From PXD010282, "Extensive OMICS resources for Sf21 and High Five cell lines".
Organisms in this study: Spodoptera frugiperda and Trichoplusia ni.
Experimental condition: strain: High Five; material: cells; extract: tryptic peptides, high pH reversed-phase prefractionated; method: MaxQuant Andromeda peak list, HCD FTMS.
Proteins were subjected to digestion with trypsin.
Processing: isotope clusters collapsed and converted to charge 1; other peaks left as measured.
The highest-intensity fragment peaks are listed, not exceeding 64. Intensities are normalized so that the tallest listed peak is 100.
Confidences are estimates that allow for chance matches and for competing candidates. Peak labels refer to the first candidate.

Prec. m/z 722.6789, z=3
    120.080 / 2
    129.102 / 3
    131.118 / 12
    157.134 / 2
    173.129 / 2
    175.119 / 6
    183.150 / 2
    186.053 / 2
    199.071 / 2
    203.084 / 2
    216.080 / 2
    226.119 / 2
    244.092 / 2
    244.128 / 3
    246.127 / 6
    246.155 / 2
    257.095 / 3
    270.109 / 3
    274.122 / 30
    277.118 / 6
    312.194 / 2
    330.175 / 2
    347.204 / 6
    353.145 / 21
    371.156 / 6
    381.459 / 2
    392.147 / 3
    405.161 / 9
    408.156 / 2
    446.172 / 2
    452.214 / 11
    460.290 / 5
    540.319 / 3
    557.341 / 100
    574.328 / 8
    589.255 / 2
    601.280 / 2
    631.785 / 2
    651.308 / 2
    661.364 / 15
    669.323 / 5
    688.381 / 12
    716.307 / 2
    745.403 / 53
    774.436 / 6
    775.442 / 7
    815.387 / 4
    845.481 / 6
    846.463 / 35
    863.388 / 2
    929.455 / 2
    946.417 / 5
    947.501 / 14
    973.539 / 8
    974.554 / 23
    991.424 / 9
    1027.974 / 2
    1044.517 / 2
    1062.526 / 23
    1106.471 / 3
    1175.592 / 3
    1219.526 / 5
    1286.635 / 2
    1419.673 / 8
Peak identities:
- 175.12: y1 +R
- 246.16: y2 +A
- 347.20: y3 +T
- 460.29: y4 +L
- 557.34: y5 +P
- 688.38: y6 +M
- 745.40: y7 +G
- 947.50: y9 +TT
- 1062.53: y10 +D
- 1419.67: y13 +DEL
- 274.12: b2 +LC[+57.0215]
- 405.16: b3 +M
- 991.42: b8
- 1219.53: b10 +LD
- 330.18: y3-NH3
- 540.32: y5-NH3
- 1044.52: y10-H2O
- 1286.64: y12-H2O
- 246.13: a2
- 244.13: DK internal
- 312.19: PLT internal
Leading candidate: LC[+57.0215]MVDKDELDTTGMPLTAR
Confidence: confident
Mods: carbamidomethylation on C2; Formula: C89H152N24O32S3; Calculated monoisotopic mass: 2165.0167 Da; Mass error: -0.8 ppm; Explained intensity: 56%; Bond coverage: 13 of 18; Taxon: Trichoplusia ni